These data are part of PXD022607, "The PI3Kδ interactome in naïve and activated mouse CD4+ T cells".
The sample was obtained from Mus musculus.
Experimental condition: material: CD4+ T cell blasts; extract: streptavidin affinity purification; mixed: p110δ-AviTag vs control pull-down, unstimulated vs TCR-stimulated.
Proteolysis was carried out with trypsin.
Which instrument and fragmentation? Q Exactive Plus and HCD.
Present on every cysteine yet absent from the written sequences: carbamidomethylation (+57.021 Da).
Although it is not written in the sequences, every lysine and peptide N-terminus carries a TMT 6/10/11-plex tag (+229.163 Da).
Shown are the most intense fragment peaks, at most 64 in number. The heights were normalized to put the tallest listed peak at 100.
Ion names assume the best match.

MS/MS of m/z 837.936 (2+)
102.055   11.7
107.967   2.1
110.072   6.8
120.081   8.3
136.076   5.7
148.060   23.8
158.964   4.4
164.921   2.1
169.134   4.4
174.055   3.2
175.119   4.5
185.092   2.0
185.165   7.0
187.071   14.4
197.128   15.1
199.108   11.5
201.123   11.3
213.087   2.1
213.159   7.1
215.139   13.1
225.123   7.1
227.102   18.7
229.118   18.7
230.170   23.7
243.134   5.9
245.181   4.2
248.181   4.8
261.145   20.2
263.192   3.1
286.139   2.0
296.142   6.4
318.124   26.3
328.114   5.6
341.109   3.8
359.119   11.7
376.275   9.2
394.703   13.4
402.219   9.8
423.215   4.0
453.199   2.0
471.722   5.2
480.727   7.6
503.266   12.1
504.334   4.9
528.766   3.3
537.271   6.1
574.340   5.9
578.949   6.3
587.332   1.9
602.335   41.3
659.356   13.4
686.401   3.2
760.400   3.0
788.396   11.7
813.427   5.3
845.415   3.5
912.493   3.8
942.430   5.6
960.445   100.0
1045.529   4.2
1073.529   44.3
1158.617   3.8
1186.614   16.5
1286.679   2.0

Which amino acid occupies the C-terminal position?
Glutamate (E)

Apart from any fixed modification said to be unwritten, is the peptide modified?
No modification to report.

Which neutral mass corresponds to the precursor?
The m/z less the proton mass (1.00728), all multiplied by 2, is 1673.857 Da.

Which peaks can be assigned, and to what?
148.060 y1 +E, 261.145 y2 +L, 402.219 b2 +GD, 503.266 b3 +T, 602.335 b4 +V, 659.356 b5 +G, 788.396 b6 +E, 845.415 b7 +G, 960.445 b8 +D, 1073.529 b9 +L, 1186.614 b10 +L, 243.134 y2-H2O, 942.430 b8-H2O, 574.340 a4, 760.400 a6, 1045.529 a9, 1158.617 a10, 185.165 internal-LV-CO, 187.071 internal-GE, 201.123 internal-TV, 213.159 internal-LV, 229.118 internal-DL, 286.139 internal-VGE, 359.119 internal-GEGD, 102.055 imm. E, 230.170 whole tag

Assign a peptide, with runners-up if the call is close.
GDTVGEGDLLVELE - very strong, 99%

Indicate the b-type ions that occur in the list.
b2, b3, b4, b5, b6, b7, b8, b9 and b10.

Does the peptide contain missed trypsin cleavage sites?
None were missed.

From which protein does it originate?
Propionyl-CoA carboxylase alpha chain, mitochondrial (Pcca, Q91ZA3), residues 711 to 724.

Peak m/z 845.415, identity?
Peak at m/z 845.415, assigned b7: the first 7 residues (GDTVGEG), charge 1+.